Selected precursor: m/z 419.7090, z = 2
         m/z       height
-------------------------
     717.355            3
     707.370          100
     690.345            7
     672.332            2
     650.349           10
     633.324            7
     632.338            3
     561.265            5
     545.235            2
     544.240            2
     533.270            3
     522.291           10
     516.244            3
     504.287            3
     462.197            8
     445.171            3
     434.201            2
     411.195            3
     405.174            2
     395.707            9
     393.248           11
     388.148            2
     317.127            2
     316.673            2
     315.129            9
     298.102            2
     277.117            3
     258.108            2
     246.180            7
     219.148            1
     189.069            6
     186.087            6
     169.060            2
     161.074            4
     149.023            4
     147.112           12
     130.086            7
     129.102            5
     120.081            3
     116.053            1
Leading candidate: MGQEFVK
Posterior probability: 0.99
Modifications: none
Molecular formula: C37H59N9O11S
Monoisotopic mass: 837.4055 Da
Mass error: -2.4 ppm
Intensity explained: 82%
Bonds covered: 6 of 6
Organism: Homo sapiens
Order taken from the database: none
Ion assignments: 147.11 y1, 246.18 y2, 393.25 y3, 522.29 y4, 650.35 y5, 707.37 y6, 189.07 b2, 317.13 b3, 129.10 y1-H2O, 130.09 y1-NH3, 632.34 y5-H2O, 633.32 y5-NH3, 316.67 y5-H2O^2+, 690.35 y6-NH3, 161.07 a2, 411.20 p-NH3^2+, 186.09 internal-GQ, 258.11 internal-QE, 277.12 internal-EF, 315.13 internal-GQE, 405.17 internal-QEF, 462.20 internal-GQEF, 120.08 imm F

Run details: The sample was prepared from Homo sapiens. Proteins were cut into peptides with trypsin. The method of fragmentation was HCD.